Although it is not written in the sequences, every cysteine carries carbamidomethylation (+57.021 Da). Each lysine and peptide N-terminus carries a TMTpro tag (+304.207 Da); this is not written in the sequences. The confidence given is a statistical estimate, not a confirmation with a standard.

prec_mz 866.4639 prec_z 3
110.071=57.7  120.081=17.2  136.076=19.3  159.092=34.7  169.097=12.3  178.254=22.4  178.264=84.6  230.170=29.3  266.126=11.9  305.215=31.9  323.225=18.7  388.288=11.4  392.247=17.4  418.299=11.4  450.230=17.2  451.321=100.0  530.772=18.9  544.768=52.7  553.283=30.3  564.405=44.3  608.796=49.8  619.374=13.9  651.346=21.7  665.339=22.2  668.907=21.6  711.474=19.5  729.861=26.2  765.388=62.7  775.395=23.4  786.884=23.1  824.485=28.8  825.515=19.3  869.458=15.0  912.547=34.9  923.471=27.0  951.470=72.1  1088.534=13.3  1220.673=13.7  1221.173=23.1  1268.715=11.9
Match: SMQNWHQLENLSNFIK [0.99]
Mods: only the fixed ones
Molecular formula: C104[13C]14H183N27[15N]4O32S
Calculated mass: 2596.3717 Da
Explained intensity: 65%
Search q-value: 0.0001
From protein: Calponin-2 (Cnn2, Q08093)
Species: Mus musculus
Order taken from the database: M2-Q3
Labelled peaks: y1+ 451.321 | y2+ 564.405 | y3+ 711.474 | y4+ 825.515 | y5+ 912.547 | y8+ 1268.715 | b1+ 392.247 | b3+ 651.346 | b4+ 765.388 | b5+ 951.470 | b6+ 1088.534 | b6++ 544.768 | b7++ 608.796 | b8++ 665.339 | b9++ 729.861 | b10++ 786.884 | a5+ 923.471 | internal HQ 266.126 | immonium H 110.071 | immonium F 120.081 | immonium W 159.092 | intact tag 305.215

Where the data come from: This sample is of Mus musculus origin. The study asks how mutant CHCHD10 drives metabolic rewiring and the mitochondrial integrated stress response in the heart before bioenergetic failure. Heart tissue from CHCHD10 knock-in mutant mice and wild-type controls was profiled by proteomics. The sample: material: heart. Digestion enzyme: trypsin. The mass spectrometer used was Orbitrap Fusion Lumos, with HCD as the fragmentation method.